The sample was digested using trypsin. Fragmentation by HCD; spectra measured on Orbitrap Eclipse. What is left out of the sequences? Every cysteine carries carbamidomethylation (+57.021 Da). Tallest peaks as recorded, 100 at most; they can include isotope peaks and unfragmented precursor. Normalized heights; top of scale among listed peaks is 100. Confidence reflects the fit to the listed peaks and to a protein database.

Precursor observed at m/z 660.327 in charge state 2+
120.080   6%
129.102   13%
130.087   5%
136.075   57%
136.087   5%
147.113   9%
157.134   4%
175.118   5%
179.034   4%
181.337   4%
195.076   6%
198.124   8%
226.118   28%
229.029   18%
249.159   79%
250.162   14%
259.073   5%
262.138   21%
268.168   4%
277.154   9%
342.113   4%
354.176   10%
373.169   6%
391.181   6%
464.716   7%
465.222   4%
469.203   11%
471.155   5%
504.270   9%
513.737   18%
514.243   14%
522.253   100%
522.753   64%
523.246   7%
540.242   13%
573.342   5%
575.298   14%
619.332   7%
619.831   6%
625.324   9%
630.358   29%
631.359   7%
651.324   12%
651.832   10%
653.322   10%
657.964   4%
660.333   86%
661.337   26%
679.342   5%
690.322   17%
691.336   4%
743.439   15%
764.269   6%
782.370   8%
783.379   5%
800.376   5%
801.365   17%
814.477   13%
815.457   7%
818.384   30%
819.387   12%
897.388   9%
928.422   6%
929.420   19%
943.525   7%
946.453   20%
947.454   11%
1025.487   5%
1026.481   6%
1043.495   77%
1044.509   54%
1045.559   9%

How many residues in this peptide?
It contains 11 residues.

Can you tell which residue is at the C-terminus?
The residue is lysine (K).

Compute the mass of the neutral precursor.
1318.639 Da; that is (m/z − 1.00728) times 2.

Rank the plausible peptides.
YIPQQDALEDK
P(correct): 0.99

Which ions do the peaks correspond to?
[(129.102, "y(1)-18"), (130.087, "y(1)-17"), (136.075, "Imm-Y"), (147.113, "y(1)"), (198.124, "internal PQ-28"), (226.118, "internal PQ"), (249.159, "a(2)"), (250.162, "a(2) isotope"), (262.138, "y(2)"), (277.154, "b(2)"), (354.176, "internal PQQ"), (373.169, "y(3)-18"), (391.181, "y(3)"), (464.716, "y(8)-18^2"), (465.222, "y(8)-18^2 isotope"), (469.203, "internal PQQD"), (504.270, "y(4)"), (513.737, "y(9)-17^2"), (514.243, "y(9)-17^2 isotope"), (522.253, "y(9)^2"), (522.753, "y(9)^2 isotope"), (540.242, "internal PQQDA"), (575.298, "y(5)"), (651.324, "p-18^2"), (653.322, "internal PQQDAL"), (690.322, "y(6)"), (800.376, "y(7)-18"), (801.365, "y(7)-17"), (818.384, "y(7)"), (819.387, "y(7) isotope"), (928.422, "y(8)-18"), (929.420, "y(8)-17"), (946.453, "y(8)"), (947.454, "y(8) isotope"), (1025.487, "y(9)-18"), (1026.481, "y(9)-17"), (1043.495, "y(9)")]

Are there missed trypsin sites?
No site was missed.